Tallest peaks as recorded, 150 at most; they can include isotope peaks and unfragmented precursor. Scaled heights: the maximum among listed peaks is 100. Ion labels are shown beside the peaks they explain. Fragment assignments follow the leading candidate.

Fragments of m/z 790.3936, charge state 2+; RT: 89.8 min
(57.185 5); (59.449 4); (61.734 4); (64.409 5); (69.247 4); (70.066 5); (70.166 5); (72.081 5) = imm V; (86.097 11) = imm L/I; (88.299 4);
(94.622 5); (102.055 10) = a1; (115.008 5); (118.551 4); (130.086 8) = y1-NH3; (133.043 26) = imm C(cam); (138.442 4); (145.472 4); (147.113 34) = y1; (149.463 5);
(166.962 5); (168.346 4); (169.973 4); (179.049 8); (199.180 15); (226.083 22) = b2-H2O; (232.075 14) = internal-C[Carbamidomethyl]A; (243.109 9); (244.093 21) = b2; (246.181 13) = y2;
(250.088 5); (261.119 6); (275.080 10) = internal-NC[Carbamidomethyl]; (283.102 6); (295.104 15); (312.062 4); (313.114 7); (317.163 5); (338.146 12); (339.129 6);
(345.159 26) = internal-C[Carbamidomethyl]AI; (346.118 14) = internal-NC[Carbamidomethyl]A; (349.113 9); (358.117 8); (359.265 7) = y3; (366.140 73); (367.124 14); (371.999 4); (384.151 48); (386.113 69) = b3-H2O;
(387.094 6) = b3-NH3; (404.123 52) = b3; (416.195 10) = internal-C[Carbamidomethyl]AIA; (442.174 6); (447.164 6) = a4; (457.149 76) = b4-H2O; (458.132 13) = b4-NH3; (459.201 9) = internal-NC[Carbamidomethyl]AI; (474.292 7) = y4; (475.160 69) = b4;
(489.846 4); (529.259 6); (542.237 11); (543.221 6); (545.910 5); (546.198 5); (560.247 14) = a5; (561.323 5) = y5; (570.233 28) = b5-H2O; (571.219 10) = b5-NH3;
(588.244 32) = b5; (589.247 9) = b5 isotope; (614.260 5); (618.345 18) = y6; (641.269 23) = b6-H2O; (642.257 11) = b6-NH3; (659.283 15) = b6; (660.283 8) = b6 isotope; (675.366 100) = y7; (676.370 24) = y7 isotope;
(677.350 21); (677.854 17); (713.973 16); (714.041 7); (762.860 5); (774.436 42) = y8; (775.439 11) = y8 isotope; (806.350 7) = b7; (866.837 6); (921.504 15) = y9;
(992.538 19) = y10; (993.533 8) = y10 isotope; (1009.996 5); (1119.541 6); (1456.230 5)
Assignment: ENC[Carbamidomethyl]AIAFVGGSDLVK
Match confidence: confident, 99%
Other candidates: none close
Molecular formula: C68H110N18O23S | Monoisotopic mass: 1578.7712 Da | Precursor mass error: +0.9 ppm | Bonds covered: 13 of 14 | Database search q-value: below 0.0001 | Protein: Phosphomannomutase (CNAG_05351, J9VWB9) | Residues: 57-71 | Species: Cryptococcus neoformans | Measured neutral mass: 1578.773 Da

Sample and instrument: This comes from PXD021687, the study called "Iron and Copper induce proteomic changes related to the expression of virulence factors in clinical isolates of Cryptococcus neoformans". The analysed material came from Cryptococcus neoformans VNI. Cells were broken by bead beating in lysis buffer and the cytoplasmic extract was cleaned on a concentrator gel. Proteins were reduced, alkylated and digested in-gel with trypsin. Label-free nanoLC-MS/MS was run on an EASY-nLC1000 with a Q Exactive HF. Experimental condition: strain: clinical isolate 2807 (VNI); material: cytoplasmic protein extract of yeast cells; medium: minimal medium. The sample was digested using trypsin. Mass spectrometer: Q Exactive HF.